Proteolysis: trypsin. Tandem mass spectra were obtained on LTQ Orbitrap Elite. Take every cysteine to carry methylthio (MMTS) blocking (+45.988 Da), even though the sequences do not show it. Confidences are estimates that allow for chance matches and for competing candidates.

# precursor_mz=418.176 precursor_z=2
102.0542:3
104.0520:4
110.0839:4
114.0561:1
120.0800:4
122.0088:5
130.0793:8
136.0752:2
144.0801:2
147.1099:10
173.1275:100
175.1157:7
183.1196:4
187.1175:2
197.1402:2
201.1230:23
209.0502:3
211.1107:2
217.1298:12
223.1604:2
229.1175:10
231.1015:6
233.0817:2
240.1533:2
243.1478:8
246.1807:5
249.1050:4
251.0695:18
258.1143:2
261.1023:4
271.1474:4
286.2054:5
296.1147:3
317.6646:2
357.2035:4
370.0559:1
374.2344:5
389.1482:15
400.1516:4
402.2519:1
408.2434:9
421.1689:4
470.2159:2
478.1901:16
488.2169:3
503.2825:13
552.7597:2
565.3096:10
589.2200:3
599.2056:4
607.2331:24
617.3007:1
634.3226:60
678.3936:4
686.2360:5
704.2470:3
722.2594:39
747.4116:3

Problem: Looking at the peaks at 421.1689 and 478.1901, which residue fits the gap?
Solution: The spacing of 57.0212 matches glycine (G), whose residue mass is 57.0215.

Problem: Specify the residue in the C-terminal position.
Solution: R (arginine).

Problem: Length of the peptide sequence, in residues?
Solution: The peptide is 7 residues long.

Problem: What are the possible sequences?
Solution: {"IDEGPCR": "near certain, 99%"}

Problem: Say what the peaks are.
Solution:
ion	m/z
y3	421.1689
y4	478.1901
y5	607.2331
y6	722.2594
b2	229.1175
y5-H2O	589.2200
y6-H2O	704.2470
b2-H2O	211.1107
a2	201.1230
Imm-E	102.0542

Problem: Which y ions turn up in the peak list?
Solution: y3, y4, y5 and y6.

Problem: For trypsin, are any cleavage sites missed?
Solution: Missed cleavages: none.